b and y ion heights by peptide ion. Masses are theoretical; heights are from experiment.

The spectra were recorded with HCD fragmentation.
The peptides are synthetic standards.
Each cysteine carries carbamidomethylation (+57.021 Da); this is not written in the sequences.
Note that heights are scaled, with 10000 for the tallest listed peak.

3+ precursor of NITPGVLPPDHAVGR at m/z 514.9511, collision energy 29
(175.119,109) (y1),
(228.134,3369) (b2),
(232.140,195) (y2),
(329.182,1865) (b3),
(331.209,191) (y3),
(376.196,380) (y7^2),
(402.246,353) (y4),
(424.722,6411) (y8^2),
(481.264,1052) (y9^2),
(483.256,73) (b5),
(530.799,57) (y10^2),
(539.305,1478) (y5),
(559.309,769) (y11^2),
(607.836,2971) (y12^2),
(654.332,428) (y6),
(658.359,1219) (y13^2),
(751.385,1571) (y7),
(848.437,10000) (y8),
(961.521,1719) (y9),
(1117.611,489) (y11)

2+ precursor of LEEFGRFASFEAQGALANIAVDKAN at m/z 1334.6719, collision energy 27
(332.193,4778) (y3),
(447.220,4734) (y4),
(546.288,2539) (y5),
(617.325,4939) (y6),
(730.409,793) (y7),
(820.889,933) (b15^2),
(844.452,2795) (y8),
(877.431,720) (b16^2),
(912.949,977) (b17^2),
(915.489,1615) (y9),
(950.473,2097) (b8),
(969.971,1885) (b18^2),
(1026.513,3247) (b19^2),
(1028.573,1582) (y10),
(1037.505,1158) (b9),
(1062.031,1062) (b20^2),
(1111.566,957) (b21^2),
(1149.087,972) (y22^2),
(1156.632,1600) (y12),
(1213.609,1897) (y23^2),
(1233.127,1027) (b23^2),
(1268.645,10000) (b24^2),
(1313.616,2883) (b11),
(1355.728,1096) (y14),
(1384.653,1407) (b12),
(1512.712,2356) (b13),
(1640.770,1666) (b15),
(1753.854,1423) (b16),
(1824.891,1370) (b17)

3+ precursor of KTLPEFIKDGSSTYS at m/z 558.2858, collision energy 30
(106.050,10000) (y1),
(230.150,1323) (b2),
(269.113,8110) (y2),
(343.234,6489) (b3),
(440.287,424) (b4),
(536.805,663) (b9^2),
(565.316,910) (b10^2),
(569.329,3125) (b5),
(608.832,1538) (b11^2),
(652.348,1152) (b12^2),
(702.872,4365) (b13^2),
(716.398,3496) (b6),
(784.404,878) (b14^2),
(829.482,6201) (b7),
(844.368,760) (y8),
(957.577,698) (b8)

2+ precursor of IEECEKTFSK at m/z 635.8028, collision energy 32
(147.113,3223) (y1),
(234.145,3823) (y2),
(243.134,10000) (b2),
(372.177,1348) (b3),
(381.213,1866) (y3),
(450.218,1610) (y7^2),
(482.261,3057) (y4),
(514.740,5234) (y8^2),
(519.234,332) (b8^2),
(532.207,363) (b4),
(579.261,7891) (y9^2),
(610.356,2605) (y5),
(661.250,476) (b5),
(739.398,2496) (y6),
(789.345,287) (b6),
(890.392,767) (b7),
(899.429,4941) (y7),
(1028.472,9844) (y8),
(1037.461,541) (b8),
(1124.493,429) (b9),
(1157.514,4211) (y9)

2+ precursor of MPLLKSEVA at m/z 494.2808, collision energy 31
(189.123,1736) (y2),
(229.101,961) (b2),
(342.185,2411) (b3),
(400.223,583) (b7^2),
(428.761,10000) (y8^2),
(455.269,1168) (b4),
(533.293,2817) (y5),
(646.377,4927) (y6),
(670.396,2191) (b6),
(759.461,3826) (y7),
(799.438,1689) (b7),
(856.514,6255) (y8),
(898.507,723) (b8)

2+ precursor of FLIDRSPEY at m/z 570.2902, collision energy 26
(182.081,2764) (y1),
(261.160,7832) (b2),
(311.124,64) (y2),
(366.706,96) (b6^2),
(374.244,415) (b3),
(408.177,949) (y3),
(415.232,179) (b7^2),
(440.214,892) (y7^2),
(479.753,1230) (b8^2),
(489.271,131) (b4),
(495.209,309) (y4),
(496.756,428) (y8^2),
(645.372,361) (b5),
(651.310,517) (y5),
(732.404,798) (b6),
(766.337,3230) (y6),
(829.457,29) (b7),
(879.421,10000) (y7),
(958.499,1864) (b8),
(992.505,940) (y8)